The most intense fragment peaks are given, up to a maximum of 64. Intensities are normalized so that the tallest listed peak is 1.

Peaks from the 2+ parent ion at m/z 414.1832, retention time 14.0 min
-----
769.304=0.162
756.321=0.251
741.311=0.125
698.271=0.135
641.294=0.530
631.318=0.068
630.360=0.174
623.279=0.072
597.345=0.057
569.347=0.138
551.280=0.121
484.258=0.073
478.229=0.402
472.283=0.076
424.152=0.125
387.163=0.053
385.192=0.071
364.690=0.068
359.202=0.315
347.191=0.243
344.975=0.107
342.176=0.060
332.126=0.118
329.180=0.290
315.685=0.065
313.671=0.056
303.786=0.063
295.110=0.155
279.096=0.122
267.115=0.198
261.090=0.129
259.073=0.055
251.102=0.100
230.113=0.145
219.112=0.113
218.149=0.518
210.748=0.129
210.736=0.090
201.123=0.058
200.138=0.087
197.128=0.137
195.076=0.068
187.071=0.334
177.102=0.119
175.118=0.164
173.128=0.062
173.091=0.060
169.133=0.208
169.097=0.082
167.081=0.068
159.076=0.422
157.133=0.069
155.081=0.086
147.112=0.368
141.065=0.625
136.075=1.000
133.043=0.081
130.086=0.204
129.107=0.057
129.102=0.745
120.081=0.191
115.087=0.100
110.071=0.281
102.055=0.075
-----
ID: ADYMEAK
Confidence in the match: near certain, 99%
Mods: none
Molecular formula: C35H54N8O13S
Precursor mass error: -1.5 ppm
Intensity explained: 57%
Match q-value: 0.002
Fragment matches:
  102.06 E immonium
  129.10 y1-18
  130.09 y1-17
  136.08 Y immonium
  147.11 y1
  159.08 a2
  187.07 b2
  200.14 y2-18
  201.12 y2-17
  218.15 y2
  251.10 internal DY-28
  261.09 internal ME
  267.12 internal YM-28
  279.10 internal DY
  295.11 internal YM
  329.18 y3-18
  332.13 b3-18
  347.19 y3
  424.15 internal YME
  478.23 y4
  623.28 y5-18
  641.29 y5
  756.32 y6

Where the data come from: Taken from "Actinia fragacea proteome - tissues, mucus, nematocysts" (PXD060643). Sampled organism(s): Actinia fragacea. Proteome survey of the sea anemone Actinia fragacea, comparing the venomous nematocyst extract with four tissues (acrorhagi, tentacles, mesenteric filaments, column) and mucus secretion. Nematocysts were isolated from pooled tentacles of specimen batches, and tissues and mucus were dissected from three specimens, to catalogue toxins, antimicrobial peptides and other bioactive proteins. The sample: extract: SDT buffer protein extract, trypsin digest. The digestion used trypsin. Instrument = Q Exactive HF; fragmentation = HCD.